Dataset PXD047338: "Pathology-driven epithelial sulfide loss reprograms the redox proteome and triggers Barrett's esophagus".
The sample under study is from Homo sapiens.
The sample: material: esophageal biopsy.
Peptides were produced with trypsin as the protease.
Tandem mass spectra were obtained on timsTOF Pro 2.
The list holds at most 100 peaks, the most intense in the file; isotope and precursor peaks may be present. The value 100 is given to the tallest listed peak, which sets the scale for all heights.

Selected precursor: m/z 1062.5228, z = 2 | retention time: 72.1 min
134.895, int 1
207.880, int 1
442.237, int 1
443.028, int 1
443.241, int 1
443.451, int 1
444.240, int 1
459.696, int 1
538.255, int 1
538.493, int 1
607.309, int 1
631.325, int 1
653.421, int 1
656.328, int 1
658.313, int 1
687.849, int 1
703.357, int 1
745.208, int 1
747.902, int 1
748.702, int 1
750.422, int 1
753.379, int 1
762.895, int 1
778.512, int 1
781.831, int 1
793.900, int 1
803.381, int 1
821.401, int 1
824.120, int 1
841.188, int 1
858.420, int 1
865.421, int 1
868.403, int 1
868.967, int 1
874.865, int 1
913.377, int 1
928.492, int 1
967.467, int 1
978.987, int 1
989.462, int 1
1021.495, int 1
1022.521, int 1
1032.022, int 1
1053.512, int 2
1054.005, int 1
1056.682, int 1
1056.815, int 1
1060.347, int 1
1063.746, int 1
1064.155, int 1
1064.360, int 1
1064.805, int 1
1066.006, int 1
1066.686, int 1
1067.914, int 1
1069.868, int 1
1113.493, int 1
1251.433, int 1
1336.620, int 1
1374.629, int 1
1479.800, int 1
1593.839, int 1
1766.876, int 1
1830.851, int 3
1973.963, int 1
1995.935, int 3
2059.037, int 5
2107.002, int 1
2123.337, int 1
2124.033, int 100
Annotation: y4 538.26, y7 865.42, b4 442.24, b6 658.31, b12 1374.63, b14²⁺ 793.90, b15²⁺ 858.42, b16 1830.85, b17²⁺ 989.46, y11-NH3 1336.62, b7-H2O 753.38, b16-CH4SO 1766.88, p-H2O²⁺ 1053.51, p 2124.03, b4 M+1 443.24, p-H2O²⁺ M+1 1054.01
Hits:
#1 GRLDSELRGM(ox)QDLVEDFK 60%